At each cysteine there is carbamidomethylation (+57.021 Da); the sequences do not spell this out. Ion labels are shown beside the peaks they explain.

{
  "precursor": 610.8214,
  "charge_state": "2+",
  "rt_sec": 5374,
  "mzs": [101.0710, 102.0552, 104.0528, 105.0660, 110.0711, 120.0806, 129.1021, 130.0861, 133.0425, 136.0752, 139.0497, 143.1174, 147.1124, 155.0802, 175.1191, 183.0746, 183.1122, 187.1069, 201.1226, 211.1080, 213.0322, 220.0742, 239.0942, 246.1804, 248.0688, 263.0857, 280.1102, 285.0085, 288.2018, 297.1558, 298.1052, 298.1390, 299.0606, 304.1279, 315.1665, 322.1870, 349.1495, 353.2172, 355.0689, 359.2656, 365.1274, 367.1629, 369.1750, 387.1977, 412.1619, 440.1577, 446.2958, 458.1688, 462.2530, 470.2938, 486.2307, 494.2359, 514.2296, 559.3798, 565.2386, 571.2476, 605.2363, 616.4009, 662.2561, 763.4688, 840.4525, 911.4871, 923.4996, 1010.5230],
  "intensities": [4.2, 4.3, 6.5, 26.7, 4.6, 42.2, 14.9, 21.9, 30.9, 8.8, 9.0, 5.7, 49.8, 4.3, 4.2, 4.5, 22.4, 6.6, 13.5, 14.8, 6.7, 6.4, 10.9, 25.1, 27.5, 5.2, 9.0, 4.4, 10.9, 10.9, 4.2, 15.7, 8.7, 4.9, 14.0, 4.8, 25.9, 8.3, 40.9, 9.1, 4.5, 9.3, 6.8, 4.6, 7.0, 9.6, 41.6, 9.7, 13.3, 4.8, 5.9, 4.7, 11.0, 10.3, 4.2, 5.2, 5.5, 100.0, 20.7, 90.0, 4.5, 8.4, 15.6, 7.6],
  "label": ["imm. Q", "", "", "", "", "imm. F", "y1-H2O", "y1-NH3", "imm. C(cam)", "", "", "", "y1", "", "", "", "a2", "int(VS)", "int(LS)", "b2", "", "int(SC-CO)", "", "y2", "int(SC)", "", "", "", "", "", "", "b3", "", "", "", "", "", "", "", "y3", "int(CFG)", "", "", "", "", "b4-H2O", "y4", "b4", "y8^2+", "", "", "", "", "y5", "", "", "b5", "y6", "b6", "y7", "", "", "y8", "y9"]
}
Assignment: (-17.03)-QVSCFGLSLVK, probability 0.99
Modifications: cyclisation to pyroglutamate on the N-terminus; Theoretical neutral mass: 1219.6271 Da; Precursor error: +0.9 ppm; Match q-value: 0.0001; Source protein: phosphoenolpyruvate carboxylase (AXG93_2442s1010, A0A176VE82); Position in protein: 706-716; Protein's organism: Marchantia polymorpha; Neutral mass: 1219.628 Da; Order taken from the database: Q1-V2

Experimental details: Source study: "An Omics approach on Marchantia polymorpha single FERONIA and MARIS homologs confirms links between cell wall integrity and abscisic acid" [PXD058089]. The sample was taken from Marchantia polymorpha. Sample details: run type: fraction series; material: thallus with rhizoids; pooled conditions: Tak-1, Tak-2, Mpfer-1, Mpmri-1; extract: strong cation exchange fractionation; fraction: SCX fraction 7. The peptides result from digestion with trypsin. Acquisition details: instrument Q Exactive Plus, fragmentation HCD.